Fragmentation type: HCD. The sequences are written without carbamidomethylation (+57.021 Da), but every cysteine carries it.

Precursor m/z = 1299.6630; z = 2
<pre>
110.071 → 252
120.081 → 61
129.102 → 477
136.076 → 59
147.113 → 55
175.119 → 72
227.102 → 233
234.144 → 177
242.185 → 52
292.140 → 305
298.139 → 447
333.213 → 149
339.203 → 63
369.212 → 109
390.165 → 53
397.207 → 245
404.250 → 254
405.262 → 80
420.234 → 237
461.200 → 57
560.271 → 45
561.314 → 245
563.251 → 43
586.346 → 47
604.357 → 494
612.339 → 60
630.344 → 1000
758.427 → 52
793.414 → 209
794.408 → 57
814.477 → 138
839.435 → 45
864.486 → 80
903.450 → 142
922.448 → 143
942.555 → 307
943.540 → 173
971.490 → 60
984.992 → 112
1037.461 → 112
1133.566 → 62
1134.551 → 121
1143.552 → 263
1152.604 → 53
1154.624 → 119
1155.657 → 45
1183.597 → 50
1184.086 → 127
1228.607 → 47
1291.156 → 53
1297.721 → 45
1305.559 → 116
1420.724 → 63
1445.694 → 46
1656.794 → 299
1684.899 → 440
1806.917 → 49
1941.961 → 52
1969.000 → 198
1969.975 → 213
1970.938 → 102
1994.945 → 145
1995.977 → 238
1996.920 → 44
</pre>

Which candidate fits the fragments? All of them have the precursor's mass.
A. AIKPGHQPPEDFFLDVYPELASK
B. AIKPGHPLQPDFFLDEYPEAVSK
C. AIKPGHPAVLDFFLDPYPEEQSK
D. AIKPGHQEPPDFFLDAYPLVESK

(B)
Matched b and y ion counts: 5 for A, 19 for B, 5 for C and 5 for D.

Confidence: 99%
Peak annotations: y1 = 147.113 | y2 = 234.144 | y3 = 333.213 | y4 = 404.250 | y6 = 630.344 | y7 = 793.414 | y8 = 922.448 | y9 = 1037.461 | y14 = 1656.794 | y17 = 1994.945 | y20^2+ = 1143.552 | b6 = 604.357 | b8 = 814.477 | b9 = 942.555 | b11 = 1154.624 | b16^2+ = 903.450 | b17 = 1969.000 | b17^2+ = 984.992 | b20^2+ = 1133.566 | y1-H2O = 129.102 | y6-H2O = 612.339 | y20-H2O^2+ = 1134.551 | b6-H2O = 586.346 | prec-NH3^2+ = 1291.156 | PE internal = 227.102 | IK internal = 242.185 | PGH internal = 292.140 | PEA internal = 298.139 | PLQ internal = 339.203 | EYP internal = 390.165 | PEAV internal = 397.207 | KPGH internal = 420.234 | YPEA internal = 461.200 | immonium H = 110.071 | immonium F = 120.081 | immonium Y = 136.076